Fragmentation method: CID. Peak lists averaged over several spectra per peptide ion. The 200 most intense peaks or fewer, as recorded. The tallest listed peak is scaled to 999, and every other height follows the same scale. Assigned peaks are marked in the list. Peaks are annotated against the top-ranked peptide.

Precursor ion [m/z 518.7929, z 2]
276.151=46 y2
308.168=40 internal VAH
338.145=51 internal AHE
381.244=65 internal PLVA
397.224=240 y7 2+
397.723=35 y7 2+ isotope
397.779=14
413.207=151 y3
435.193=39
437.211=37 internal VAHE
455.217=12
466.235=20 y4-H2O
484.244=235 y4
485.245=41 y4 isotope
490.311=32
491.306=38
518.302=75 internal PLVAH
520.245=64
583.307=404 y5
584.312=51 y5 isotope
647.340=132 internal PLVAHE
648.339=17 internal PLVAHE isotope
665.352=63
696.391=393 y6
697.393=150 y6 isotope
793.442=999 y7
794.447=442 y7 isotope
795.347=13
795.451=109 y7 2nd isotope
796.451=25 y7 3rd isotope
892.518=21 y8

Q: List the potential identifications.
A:
1. SGVPLVAHEK, almost certain

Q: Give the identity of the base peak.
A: It is y7 at m/z 793.442: the last 7 residues (PLVAHEK), charge 1+.

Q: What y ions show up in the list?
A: y2, y3, y4, y5, y6, y7 and y8.

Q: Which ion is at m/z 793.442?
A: The ion y7 gives the peak at m/z 793.442; it corresponds to the last 7 residues (PLVAHEK), charge 1+.